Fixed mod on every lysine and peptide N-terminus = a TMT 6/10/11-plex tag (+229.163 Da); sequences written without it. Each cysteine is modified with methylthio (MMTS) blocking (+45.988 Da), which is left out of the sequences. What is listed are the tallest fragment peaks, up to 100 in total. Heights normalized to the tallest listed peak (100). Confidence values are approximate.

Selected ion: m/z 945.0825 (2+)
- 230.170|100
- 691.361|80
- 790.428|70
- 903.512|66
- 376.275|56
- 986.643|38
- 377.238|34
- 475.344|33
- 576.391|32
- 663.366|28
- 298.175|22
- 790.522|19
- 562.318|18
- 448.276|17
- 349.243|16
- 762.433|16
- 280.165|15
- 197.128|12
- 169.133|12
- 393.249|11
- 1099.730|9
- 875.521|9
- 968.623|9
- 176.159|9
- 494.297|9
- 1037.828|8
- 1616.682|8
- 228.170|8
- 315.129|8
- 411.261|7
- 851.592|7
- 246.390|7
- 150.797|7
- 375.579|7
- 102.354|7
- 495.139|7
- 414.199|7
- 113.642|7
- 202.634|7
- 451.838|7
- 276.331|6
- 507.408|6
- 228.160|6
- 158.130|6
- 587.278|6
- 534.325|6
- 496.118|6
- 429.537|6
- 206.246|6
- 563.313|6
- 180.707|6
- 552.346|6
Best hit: FANEVIPVTITVK
Assignment confidence: 0.99
Modified residues: only the fixed ones | Chemical formula: C83[13C]8H151N17[15N]2O23 | Theoretical neutral mass: 1888.1439 Da | Intensity explained: 80% | Bonds covered: 10 of 12 | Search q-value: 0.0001 | From protein: Acetyl-CoA acetyltransferase, mitochondrial (ACAT1, G1SIJ2) | Precursor neutral mass: 1888.150 Da
Identified fragments: 169.13 internal PV-CO, 197.13 internal PV, 230.17 intact tag, 280.17 internal PVT-H2O, 298.18 internal PVT, 315.13 internal ANE, 349.24 a1+, 376.28 y1+, 377.24 b1+, 411.26 internal IPVT, 414.20 internal ANEV, 448.28 b2+, 475.34 y2+, 534.33 a3+, 562.32 b3+, 576.39 y3+, 663.37 a4+, 691.36 b4+, 762.43 a5+, 790.43 b5+, 790.52 y5+, 875.52 a6+, 903.51 b6+, 968.62 y7-H2O+, 986.64 y7+, 1099.73 y8+

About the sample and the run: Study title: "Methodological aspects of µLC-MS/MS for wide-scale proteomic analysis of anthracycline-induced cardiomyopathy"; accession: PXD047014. The sample was prepared from Oryctolagus cuniculus. The protease used was trypsin. Spectra were recorded on Q Exactive using HCD fragmentation.